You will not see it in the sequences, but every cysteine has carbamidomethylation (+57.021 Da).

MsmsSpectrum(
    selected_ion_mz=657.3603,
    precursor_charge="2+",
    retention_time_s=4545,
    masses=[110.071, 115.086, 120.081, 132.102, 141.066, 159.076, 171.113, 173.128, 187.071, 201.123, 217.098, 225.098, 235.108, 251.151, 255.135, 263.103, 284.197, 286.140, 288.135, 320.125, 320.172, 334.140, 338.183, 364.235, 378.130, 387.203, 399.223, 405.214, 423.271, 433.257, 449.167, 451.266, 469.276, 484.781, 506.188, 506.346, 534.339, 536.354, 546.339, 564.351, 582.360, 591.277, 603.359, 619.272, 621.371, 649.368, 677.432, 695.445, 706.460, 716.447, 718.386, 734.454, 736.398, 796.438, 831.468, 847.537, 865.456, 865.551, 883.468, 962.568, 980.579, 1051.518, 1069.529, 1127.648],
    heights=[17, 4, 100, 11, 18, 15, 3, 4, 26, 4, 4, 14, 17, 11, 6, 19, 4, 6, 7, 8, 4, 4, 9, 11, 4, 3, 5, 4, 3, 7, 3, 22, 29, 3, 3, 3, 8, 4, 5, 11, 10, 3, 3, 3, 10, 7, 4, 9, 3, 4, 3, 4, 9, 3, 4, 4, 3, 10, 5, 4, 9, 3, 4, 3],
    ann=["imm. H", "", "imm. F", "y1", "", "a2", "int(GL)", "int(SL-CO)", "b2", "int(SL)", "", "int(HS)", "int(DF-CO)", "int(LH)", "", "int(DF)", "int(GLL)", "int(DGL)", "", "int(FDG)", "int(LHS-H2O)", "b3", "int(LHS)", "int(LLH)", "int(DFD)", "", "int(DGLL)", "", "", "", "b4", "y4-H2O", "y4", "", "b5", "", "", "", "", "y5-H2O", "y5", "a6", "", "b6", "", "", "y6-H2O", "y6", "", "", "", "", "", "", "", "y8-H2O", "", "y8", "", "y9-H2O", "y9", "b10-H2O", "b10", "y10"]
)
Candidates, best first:
  ADFDGLLLHSLI: secure
Elemental formula: C61H96N14O18
Theoretical neutral mass: 1312.7027 Da
Explained intensity: 76%
Bonds covered: 9 of 11
Species: Dehalobacter restrictus
Neutral mass: 1312.706 Da
Specificity: one end was not made by the enzyme
Order not shown by the fragments: A1-D2, H9-S10

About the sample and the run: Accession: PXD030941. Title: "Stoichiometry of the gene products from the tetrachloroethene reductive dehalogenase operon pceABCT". The sample analysed here came from Dehalobacter restrictus. Protease for the digest: trypsin. Instrument used: Orbitrap Exploris 480. Fragmentation used: HCD.